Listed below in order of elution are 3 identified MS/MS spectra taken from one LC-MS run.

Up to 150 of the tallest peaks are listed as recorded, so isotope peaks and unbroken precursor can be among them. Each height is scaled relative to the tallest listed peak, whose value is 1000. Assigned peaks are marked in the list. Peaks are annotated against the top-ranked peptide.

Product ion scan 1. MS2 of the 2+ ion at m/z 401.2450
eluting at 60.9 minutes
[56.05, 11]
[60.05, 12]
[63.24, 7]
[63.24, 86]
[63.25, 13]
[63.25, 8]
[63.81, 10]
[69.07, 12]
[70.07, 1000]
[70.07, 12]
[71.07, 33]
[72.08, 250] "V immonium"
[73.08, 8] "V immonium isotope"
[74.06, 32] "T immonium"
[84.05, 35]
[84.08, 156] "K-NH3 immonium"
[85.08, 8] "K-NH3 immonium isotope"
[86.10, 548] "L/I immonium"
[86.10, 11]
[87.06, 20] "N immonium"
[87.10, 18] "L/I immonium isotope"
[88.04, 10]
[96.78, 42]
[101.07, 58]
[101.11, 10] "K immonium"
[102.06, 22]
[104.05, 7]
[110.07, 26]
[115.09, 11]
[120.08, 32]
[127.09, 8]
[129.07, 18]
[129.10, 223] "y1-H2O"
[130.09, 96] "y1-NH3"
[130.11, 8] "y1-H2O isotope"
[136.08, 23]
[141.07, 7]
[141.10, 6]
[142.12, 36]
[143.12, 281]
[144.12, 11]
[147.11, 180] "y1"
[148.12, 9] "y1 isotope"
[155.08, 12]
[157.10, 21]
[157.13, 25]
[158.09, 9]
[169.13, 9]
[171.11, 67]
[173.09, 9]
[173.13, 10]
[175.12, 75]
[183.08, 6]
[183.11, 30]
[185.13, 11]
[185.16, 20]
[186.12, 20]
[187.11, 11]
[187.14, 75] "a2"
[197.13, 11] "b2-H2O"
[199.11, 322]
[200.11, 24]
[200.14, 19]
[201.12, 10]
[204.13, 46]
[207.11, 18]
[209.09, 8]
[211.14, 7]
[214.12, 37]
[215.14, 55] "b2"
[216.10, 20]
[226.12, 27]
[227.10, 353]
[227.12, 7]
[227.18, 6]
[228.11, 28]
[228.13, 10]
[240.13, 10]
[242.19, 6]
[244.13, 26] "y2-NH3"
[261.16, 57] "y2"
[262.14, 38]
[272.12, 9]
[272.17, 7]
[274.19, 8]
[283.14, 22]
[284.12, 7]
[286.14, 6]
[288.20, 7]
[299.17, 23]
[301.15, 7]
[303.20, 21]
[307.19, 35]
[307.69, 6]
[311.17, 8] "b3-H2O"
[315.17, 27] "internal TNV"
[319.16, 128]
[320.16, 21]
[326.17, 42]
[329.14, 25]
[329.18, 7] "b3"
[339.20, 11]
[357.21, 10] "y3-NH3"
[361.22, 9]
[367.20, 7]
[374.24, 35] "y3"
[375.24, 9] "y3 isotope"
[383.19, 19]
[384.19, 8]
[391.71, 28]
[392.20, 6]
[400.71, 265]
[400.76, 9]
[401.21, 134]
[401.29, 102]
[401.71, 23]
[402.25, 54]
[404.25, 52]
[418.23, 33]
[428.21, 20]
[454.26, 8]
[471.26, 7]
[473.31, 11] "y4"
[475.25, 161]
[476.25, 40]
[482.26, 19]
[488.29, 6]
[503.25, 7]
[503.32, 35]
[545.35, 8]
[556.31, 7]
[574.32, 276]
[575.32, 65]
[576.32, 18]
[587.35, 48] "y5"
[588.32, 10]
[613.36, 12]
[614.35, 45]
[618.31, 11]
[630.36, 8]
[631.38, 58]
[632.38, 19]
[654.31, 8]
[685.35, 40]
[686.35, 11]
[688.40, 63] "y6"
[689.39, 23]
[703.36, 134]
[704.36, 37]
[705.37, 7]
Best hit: ITNVINK (highly likely, 95%)
PTMs: none | Formula: C35H64N10O11 | Mass error: -0.2 ppm | Bond coverage: 6 of 6 | Stretches of unproven order: none

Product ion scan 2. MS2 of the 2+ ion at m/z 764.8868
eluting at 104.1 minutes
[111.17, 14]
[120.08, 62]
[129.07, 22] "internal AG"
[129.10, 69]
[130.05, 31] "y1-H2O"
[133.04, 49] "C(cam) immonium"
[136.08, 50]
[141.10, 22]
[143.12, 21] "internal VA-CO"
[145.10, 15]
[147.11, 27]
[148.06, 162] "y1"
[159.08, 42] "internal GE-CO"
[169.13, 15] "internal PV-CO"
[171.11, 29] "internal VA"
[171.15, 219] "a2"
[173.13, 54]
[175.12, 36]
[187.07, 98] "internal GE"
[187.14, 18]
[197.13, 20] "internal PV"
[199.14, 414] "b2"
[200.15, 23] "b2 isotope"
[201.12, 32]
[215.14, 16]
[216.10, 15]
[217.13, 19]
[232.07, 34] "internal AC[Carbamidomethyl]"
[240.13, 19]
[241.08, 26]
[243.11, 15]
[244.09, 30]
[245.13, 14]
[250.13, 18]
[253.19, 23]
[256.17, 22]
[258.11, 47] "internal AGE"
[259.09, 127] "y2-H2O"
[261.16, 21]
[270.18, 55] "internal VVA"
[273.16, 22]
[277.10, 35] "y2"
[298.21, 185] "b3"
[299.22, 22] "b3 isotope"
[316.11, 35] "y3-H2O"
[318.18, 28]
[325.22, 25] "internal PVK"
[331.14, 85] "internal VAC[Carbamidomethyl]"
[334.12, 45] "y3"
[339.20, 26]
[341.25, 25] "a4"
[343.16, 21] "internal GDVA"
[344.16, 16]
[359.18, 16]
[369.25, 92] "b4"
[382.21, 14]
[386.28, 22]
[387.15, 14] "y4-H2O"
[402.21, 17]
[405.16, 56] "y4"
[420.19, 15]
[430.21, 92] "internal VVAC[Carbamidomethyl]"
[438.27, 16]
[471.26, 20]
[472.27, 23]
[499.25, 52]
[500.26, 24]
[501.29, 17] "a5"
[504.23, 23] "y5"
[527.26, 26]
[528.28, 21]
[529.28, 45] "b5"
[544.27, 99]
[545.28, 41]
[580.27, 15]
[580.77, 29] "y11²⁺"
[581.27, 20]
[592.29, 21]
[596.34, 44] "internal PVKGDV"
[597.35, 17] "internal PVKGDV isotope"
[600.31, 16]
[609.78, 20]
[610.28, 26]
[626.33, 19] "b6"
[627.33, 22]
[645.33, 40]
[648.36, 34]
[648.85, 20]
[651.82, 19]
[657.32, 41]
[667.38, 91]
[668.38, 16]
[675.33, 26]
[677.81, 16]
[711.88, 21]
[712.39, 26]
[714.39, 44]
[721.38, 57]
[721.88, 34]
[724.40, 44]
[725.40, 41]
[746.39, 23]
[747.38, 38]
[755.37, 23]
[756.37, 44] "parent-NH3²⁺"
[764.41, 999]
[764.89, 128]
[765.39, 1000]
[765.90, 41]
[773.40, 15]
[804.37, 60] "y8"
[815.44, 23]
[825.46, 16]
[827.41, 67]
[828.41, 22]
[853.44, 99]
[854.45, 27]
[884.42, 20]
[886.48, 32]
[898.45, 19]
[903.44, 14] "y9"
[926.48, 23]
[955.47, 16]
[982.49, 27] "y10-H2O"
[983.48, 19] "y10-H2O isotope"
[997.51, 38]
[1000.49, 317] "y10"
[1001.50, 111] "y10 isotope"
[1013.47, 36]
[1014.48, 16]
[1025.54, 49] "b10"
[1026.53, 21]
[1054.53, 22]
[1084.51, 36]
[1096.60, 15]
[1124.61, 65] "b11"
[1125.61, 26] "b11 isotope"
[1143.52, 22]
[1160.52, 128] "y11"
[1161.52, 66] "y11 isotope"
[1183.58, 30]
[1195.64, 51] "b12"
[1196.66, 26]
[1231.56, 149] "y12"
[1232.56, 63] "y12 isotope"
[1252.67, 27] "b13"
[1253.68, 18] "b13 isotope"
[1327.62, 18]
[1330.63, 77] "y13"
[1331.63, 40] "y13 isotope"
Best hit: VVVAC[Carbamidomethyl]PVKGDVAGEE (almost certain, 99%)
PTMs: carbamidomethylation on C5 | Formula: C65H109N17O23S | Mass error: -0.8 ppm | Bond coverage: 11 of 14 | Stretches of unproven order: K8-D10

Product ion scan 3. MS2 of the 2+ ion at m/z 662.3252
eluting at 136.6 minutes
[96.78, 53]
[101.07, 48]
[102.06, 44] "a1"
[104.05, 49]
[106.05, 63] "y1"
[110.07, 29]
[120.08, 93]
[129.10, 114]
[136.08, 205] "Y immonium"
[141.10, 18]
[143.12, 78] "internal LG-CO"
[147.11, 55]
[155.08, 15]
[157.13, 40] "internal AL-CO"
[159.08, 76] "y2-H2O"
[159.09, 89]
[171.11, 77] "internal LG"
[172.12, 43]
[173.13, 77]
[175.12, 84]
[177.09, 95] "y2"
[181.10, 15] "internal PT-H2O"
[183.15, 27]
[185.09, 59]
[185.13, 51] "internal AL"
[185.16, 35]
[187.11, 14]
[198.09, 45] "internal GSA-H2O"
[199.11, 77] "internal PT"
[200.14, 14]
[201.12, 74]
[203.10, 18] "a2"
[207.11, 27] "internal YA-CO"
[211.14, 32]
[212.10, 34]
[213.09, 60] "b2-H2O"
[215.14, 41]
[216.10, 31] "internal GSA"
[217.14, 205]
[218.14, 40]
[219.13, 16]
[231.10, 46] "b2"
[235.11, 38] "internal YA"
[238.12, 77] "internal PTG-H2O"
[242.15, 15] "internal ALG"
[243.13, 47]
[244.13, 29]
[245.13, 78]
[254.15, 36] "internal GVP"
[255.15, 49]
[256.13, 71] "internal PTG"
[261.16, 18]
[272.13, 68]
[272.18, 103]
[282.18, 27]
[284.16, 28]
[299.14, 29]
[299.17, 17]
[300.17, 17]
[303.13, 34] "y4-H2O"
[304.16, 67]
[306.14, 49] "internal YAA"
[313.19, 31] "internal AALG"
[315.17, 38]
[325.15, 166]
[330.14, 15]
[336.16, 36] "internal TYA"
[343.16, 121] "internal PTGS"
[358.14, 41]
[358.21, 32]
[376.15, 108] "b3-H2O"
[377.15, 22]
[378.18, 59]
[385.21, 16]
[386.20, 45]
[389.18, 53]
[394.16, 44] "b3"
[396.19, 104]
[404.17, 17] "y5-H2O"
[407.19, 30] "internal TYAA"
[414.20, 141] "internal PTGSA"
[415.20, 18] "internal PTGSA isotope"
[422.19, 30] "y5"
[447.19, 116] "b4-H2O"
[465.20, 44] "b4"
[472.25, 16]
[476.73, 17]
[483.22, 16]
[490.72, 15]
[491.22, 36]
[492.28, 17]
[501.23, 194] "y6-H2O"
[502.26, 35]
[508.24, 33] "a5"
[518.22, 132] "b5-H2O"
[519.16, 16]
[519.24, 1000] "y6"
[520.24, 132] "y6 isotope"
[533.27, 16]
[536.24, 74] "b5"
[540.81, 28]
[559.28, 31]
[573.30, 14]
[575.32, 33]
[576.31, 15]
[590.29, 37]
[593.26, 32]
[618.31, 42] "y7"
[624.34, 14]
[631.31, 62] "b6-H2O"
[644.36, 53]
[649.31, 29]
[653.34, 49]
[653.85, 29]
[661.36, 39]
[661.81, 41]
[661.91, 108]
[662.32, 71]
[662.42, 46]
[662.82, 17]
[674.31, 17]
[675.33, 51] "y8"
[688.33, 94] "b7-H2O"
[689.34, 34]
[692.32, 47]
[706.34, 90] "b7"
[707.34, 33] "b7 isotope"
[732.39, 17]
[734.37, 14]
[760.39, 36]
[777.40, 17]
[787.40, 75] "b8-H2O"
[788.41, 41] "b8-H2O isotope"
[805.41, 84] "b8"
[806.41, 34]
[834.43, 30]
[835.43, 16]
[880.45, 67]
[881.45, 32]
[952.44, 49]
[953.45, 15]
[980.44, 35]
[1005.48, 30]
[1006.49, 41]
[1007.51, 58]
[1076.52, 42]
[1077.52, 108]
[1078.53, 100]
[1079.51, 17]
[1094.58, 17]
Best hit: ETYAALGVPTGSAS (almost certain, 99%)
PTMs: none | Formula: C57H90N14O22 | Mass error: +0.3 ppm | Bond coverage: 10 of 13 | Stretches of unproven order: E1-T2, T10-S12

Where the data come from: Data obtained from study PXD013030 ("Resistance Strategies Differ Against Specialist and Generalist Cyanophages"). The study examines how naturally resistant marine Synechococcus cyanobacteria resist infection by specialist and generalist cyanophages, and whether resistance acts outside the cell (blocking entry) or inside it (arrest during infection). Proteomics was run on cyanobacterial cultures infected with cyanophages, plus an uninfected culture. The sample: organism: Synechococcus; treatment: cyanophage infection. Digestion of the proteins employed trypsin. Tandem mass spectra were obtained on Q Exactive by means of HCD fragmentation.